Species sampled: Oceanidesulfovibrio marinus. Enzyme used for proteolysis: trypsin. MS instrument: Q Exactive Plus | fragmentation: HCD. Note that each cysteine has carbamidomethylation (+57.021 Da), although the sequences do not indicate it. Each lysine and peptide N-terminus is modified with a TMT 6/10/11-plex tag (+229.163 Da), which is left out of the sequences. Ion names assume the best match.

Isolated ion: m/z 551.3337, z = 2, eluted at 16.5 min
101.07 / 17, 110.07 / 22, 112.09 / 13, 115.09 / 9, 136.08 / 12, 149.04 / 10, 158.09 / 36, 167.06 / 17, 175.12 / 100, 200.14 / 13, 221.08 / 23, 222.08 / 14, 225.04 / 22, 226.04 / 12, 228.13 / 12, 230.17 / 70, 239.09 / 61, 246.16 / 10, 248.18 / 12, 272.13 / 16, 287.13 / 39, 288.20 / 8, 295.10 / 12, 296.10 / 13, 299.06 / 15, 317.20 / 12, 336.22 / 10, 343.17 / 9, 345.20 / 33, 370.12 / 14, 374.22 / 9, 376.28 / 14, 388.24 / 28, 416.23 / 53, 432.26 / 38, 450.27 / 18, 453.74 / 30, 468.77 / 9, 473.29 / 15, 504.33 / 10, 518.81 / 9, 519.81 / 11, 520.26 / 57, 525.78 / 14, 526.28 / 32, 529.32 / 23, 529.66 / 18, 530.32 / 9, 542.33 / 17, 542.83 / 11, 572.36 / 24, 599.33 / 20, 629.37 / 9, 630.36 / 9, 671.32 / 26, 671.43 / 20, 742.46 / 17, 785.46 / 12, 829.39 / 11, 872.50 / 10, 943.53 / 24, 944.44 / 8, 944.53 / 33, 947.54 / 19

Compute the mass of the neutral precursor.
1100.653 Da, where the mass equals 2 times (m/z − 1.00728).

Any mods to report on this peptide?
Negative.

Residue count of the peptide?
It contains 10 residues.

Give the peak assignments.
y1 +R 175.12; y7 629.37; y9 +GV 785.46; b1 +S 317.20; b2 +G 374.22; b3 +V 473.29; b4 +V 572.36; b5 +V 671.43; b6 +A 742.46; y1-NH3 158.09; y3-NH3 272.13; y4-NH3 343.17; imm R-NH3 112.09; whole tag 230.17

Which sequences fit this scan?
- SGVVVAAGGR (confidence 0.99)

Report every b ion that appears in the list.
b1, b2, b3, b4, b5 and b6.